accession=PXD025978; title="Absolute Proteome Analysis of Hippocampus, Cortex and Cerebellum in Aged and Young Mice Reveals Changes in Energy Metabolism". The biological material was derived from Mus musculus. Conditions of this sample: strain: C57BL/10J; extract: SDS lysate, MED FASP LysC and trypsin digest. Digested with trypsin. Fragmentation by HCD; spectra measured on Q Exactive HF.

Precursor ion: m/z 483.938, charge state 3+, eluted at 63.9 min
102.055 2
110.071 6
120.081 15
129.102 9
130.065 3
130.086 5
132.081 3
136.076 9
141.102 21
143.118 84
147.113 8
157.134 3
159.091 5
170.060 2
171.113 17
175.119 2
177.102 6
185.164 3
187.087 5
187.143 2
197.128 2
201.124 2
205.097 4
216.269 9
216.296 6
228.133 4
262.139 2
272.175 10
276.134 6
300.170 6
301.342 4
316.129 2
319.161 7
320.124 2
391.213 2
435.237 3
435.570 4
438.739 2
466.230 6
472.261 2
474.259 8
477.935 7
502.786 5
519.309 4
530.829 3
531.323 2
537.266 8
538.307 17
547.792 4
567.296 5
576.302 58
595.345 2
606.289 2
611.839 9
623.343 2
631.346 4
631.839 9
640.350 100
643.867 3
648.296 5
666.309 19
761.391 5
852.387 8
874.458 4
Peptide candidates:
1) GIGFAITRDLCRK	0.99
Matched intensity: 54% | Bonds covered: 6 of 12 | Order not shown by the fragments: G1-I2, I6-D9, L10-R12
Annotated peaks:
120.081	immonium F
129.102	y_1-H2O
130.086	y_1-NH3
143.118	a_2
147.113	y_1
171.113	b_2
177.102	internal GF-CO
205.097	internal GF
228.133	b_3
276.134	internal GFA
477.935	prec-H2O³⁺
502.786	y_8²⁺
519.309	y_4
538.307	y_9²⁺
611.839	y_10²⁺
631.346	y_11-H2O²⁺
631.839	y_11-NH3²⁺
640.350	y_11²⁺
874.458	y_7-NH3
Another precursor seems to contribute: LWEAFGDK/2 at m/z 483.24, with y_2 262.139, b_2 300.170, y_3 319.161, y_4 466.230, y_5 537.266, y_6 666.309, y_7 852.387